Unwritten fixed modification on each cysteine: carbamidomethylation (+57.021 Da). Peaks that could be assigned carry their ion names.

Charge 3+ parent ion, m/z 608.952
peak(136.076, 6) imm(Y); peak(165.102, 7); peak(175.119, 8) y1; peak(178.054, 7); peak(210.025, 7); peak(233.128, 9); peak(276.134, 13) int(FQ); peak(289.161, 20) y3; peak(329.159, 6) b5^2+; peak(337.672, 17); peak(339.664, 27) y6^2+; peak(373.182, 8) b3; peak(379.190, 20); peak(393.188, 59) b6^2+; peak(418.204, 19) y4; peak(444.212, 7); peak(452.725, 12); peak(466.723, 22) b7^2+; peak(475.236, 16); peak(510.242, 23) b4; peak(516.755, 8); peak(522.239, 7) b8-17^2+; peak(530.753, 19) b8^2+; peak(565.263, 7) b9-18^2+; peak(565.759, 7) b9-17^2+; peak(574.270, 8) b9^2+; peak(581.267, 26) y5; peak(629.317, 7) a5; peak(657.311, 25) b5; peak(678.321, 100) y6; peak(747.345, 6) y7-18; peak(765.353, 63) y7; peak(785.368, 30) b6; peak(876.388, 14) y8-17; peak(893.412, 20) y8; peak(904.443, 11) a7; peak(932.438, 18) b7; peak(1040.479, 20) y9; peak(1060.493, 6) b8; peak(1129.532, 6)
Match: TDRHFQFQSPYEGGR
How sure: almost certain
Could also be: nothing close
Modifications: none; Calculated monoisotopic mass: 1823.8339 Da; Source protein: Oleosin 21.2 kDa (At5g40420, Q39165); Location: 10-24; Observed mass: 1823.834 Da

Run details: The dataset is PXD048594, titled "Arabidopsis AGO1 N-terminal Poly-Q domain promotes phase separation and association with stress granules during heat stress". Species: Arabidopsis thaliana. Sample details: material: seedlings, GFP immunoprecipitate. Proteolytic enzyme: trypsin. Spectrometer: Q Exactive Plus.